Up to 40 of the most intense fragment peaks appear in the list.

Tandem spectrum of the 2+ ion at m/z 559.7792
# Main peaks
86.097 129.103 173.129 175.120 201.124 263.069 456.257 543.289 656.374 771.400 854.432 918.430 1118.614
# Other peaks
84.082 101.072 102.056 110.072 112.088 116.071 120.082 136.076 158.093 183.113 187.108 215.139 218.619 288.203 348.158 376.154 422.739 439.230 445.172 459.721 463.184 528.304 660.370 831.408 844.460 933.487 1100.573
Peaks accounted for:
175.120  y1 +R
456.257  y4 +PPS
543.289  y5 +S
656.374  y6 +I
771.400  y7 +D
918.430  y8 +M[Oxidation]
459.721  y8++
201.124  b2 +TV
348.158  b3 +M[Oxidation]
463.184  b4 +D
158.093  y1-NH3
439.230  y4-NH3
854.432  y8-CH4SO
183.113  b2-H2O
445.172  b4-H2O
173.129  a2
263.069  int. M[Oxidation]D
376.154  int. M[Oxidation]DI
86.097  Imm-L/I
112.088  Imm-R-NH3
Possible sequences:
  TVM[Oxidation]DISPPSR, probability 99%
PTMs: oxidation on M3; Calculated monoisotopic mass: 1117.5438 Da; Precursor mass error: +0.1 ppm; Explained intensity: 66%; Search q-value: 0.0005; Protein match: Mitogen-activated protein kinase kinase kinase 2 (MAP3K2, Q9Y2U5); Location: 339-348; Measured neutral mass: 1117.544 Da

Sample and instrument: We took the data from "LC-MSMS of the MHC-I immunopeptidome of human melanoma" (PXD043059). This one is from Homo sapiens. Sample conditions: extract: MHC class I immunoprecipitated peptides. Enzyme: none (no digestion step). The mass spectrometer used for acquisition was orbitrap.